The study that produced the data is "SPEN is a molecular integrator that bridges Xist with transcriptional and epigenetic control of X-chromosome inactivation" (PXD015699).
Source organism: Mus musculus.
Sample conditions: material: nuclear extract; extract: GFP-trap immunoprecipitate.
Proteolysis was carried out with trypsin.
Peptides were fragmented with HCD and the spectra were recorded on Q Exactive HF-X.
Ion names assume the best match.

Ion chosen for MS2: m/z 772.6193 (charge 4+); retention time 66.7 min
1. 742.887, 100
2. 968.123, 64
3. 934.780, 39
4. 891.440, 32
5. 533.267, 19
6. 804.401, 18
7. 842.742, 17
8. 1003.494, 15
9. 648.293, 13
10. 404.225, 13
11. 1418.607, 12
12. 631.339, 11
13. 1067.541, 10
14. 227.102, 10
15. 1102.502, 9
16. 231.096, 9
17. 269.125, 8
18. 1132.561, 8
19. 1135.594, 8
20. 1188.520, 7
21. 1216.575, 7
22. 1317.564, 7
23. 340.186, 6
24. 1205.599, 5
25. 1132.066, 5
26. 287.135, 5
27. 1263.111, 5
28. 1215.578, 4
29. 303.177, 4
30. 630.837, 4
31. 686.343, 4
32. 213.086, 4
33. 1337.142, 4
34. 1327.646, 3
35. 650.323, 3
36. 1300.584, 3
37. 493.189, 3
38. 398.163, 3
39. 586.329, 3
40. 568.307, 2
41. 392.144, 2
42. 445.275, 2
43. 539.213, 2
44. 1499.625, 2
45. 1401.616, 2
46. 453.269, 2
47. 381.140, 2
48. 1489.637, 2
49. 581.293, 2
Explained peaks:
- y3 +AGR, 303.177
- y4 +T, 404.225
- y5 +E, 533.267
- y6 +D, 648.293
- y10, 1102.502
- y11 +I, 1215.578
- y12++ +R, 686.343
- y13++ +I, 742.887
- y17++, 1003.494
- y18++ +K, 1067.541
- y19++ +E, 1132.066
- y20++ +F, 1205.599
- y21++ +D, 1263.111
- y22+++ +F, 891.440
- y24+++ +TE, 968.123
- b3 +NAT, 287.135
- y22-H2O++, 1327.646
- b3-H2O, 269.125
- b4-H2O, 398.163
- int. TE-H2O, 213.086
- int. PE, 227.102
- int. TE, 231.096
- int. IPE, 340.186
- int. EFD, 392.144
- int. TEFD, 493.189
- int. EFDF, 539.213
- y19++ isotope, 1132.561
Proposed peptide: NATEFDFEKDKYDIRIPEDLDETAGR
Confidence: 99%
Elemental formula: C134H203N35O49 | Precursor mass error: +0.4 ppm | Matched intensity: 70% | Backbone bonds with an ion: 16 of 25 | Protein's organism: Mus musculus | Neutral mass: 3086.448 Da